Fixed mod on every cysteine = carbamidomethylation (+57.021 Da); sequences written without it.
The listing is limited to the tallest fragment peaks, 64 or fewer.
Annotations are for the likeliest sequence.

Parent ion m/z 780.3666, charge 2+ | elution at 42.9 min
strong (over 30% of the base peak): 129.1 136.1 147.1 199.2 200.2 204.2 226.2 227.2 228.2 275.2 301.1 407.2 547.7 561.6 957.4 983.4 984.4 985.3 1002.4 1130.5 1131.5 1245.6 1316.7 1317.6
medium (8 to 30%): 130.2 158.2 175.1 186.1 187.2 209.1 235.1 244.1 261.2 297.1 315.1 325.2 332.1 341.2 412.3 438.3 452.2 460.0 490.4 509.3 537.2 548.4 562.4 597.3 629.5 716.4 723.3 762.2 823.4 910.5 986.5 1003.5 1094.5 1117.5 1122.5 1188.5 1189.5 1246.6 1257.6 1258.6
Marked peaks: nothing assigned
Proposed sequence: unknown
Neutral mass: 1558.719 Da

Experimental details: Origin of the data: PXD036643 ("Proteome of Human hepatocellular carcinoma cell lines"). The sample originates from Homo sapiens. Sample details: run type: fraction series; strain: HCCLM3; material: cultured cells; health: hepatocellular carcinoma; medium: DMEM with 10% fetal bovine serum; extract: whole-cell lysate tryptic peptides, high-pH reversed-phase fractionated; fraction: 4. The digestion used trypsin. Mass spectrometer Q Exactive HF, fragmentation HCD. The fragment scans are low resolution (about ±0.5 m/z).